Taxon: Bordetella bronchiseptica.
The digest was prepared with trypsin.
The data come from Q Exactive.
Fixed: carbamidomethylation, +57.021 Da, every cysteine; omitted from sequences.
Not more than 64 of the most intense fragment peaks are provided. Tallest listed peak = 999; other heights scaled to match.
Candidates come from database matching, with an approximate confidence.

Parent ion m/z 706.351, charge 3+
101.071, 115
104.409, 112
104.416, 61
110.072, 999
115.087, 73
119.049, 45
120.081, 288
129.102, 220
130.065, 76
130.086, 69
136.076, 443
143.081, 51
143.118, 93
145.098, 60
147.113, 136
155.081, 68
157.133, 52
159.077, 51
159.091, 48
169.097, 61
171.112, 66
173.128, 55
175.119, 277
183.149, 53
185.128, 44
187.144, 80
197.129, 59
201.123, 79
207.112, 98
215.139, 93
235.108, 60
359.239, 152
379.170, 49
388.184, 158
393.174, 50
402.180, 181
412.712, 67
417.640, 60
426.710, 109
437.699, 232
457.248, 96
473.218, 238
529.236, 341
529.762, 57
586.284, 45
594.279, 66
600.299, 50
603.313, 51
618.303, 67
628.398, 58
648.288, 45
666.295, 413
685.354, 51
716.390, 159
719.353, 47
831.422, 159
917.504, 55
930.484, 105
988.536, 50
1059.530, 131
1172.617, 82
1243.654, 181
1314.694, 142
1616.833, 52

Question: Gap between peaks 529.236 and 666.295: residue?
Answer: The spacing of 137.059 matches histidine (H), whose residue mass is 137.059.

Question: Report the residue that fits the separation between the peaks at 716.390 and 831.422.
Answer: The peaks are 115.032 apart, matching aspartate (D) with residue mass 115.027.

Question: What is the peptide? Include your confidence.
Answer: ARGEDHHAAIEVDLEDALR (confident, 99%)

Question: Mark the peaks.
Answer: imm. H = 110.072, int. AA-CO = 115.087, int. AA = 143.081, int. AI-CO = 157.133, y1 = 175.119, int. AI = 185.128, y3 = 359.239, b7-H2O^2+ = 393.174, b7^2+ = 402.180, b8^2+ = 437.699, b9^2+ = 473.218, b5 = 529.236, b10^2+ = 529.762, y5-NH3 = 586.284, b11^2+ = 594.279, y5 = 603.313, b6-H2O = 648.288, b6 = 666.295, y6 = 716.390, y7 = 831.422, y8 = 930.484, y9 = 1059.530, y10 = 1172.617, y11 = 1243.654, y12 = 1314.694

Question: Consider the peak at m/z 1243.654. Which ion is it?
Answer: For m/z 1243.654, the assignment is y11: the last 11 residues (AIEVDLEDALR), charge 1+.

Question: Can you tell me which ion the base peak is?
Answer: The ion observed at m/z 110.072 is imm. H. It represents the immonium ion of histidine.

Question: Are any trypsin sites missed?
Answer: 1, after R2.

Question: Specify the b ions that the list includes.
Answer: b5, b6, b7, b8, b9, b10 and b11.